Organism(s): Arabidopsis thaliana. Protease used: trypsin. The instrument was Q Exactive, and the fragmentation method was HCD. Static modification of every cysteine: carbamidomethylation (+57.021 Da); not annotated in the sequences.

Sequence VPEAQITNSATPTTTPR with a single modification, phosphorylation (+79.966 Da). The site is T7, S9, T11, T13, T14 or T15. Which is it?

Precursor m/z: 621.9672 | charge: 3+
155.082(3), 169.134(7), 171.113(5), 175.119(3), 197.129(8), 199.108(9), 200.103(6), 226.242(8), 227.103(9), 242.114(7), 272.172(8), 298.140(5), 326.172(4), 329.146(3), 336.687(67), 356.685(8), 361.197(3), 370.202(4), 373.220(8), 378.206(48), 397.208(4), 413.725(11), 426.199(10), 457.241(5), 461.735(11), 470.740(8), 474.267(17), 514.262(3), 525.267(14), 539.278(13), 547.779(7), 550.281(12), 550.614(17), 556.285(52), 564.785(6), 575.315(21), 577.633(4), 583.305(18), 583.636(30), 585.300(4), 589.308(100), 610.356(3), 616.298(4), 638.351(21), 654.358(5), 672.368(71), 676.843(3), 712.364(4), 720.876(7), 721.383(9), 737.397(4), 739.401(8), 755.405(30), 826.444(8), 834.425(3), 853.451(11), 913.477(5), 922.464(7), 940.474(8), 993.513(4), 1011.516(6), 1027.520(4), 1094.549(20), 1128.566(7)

Position of the modification: T11. Written out: VPEAQITNSAT(+79.97)PTTTPR. b9+ at 940.474 and b10+ at 1011.516 can be matched with the modification on T11, but not with it on S9. The fragment evidence, y6++ at 336.687, y5+ at 575.315 and y6+ at 672.368, agrees with T11 but not with T13. y6++ at 336.687, y5+ at 575.315 and y6+ at 672.368: consistent with T11, not with T14.

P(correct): 0.98
Marked peaks:
175.119  y1+
272.172  y2+
373.220  y3+
474.267  y4+
575.315  y5+
672.368  y6+
336.687  y6++
197.129  b2+
326.172  b3+
397.208  b4+
525.267  b5+
638.351  b6+
739.401  b7+
940.474  b9+
1011.516  b10+
457.241  y4-NH3+
654.358  y6-H2O+
755.405  y7-H3PO4+
378.206  y7-H3PO4++
826.444  y8-H3PO4+
413.725  y8-H3PO4++
913.477  y9-H3PO4+
1027.520  y10-H3PO4+
514.262  y10-H3PO4++
1128.566  y11-H3PO4+
564.785  y11-H3PO4++
720.876  y14-H3PO4++
721.383  b7-H2O+
922.464  b9-H2O+
1094.549  b11-H3PO4+
169.134  a2+
610.356  a6+
589.308  prec-H3PO4+++
171.113  internal PT-CO
199.108  internal PT
200.103  internal AQ
227.103  internal PE
298.140  internal PEA
329.146  internal EAQ
426.199  internal PEAQ